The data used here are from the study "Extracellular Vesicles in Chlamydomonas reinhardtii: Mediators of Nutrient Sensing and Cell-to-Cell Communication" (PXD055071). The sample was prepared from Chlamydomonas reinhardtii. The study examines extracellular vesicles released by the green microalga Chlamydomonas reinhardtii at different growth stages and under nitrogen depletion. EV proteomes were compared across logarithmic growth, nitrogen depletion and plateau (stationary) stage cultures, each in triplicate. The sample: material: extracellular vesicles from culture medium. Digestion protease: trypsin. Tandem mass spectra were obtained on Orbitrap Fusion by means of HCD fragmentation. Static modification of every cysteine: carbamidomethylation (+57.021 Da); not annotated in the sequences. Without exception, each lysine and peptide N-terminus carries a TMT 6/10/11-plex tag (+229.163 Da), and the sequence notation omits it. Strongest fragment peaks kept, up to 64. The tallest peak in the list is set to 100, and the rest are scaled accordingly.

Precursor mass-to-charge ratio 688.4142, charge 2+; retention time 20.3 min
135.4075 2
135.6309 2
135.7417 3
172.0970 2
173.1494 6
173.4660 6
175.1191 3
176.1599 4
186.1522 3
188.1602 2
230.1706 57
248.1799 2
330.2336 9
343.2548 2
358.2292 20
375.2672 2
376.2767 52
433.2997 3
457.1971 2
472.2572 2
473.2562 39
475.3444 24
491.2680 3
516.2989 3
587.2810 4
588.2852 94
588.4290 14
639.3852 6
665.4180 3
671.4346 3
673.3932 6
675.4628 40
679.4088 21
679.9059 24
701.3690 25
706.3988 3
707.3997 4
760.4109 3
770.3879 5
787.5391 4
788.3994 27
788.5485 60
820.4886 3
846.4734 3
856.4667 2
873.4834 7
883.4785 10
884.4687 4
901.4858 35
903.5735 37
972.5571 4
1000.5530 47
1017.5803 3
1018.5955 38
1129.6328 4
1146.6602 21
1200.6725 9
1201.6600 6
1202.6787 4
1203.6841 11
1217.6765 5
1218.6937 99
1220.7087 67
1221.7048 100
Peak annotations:
mz,ion
376.2767,y1 +K
475.3444,y2 +V
588.4290,y3 +L
675.4628,y4 +S
788.5485,y5 +I
903.5735,y6 +D
1018.5955,y7 +D
358.2292,b1 +Q
473.2562,b2 +D
588.2852,b3 +D
701.3690,b4 +I
788.3994,b5 +S
901.4858,b6 +L
1000.5530,b7 +V
770.3879,b5-H2O
883.4785,b6-H2O
330.2336,a1
760.4109,a5
972.5571,a7
679.4088,precursor-H2O(2+)
679.9059,precursor-NH3(2+)
230.1706,tag ion
Proposed sequence: QDDISLVK
Probability correct: 99%
Molecular formula: C55[13C]8H108N12[15N]2O19
Calculated monoisotopic mass: 1374.8124 Da
Explained intensity: 61%
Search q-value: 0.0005
Protein: Gliding motility related CaM kinase (CHLRE_16g665364v5, Q6V8K6)
Stretches of unproven order: none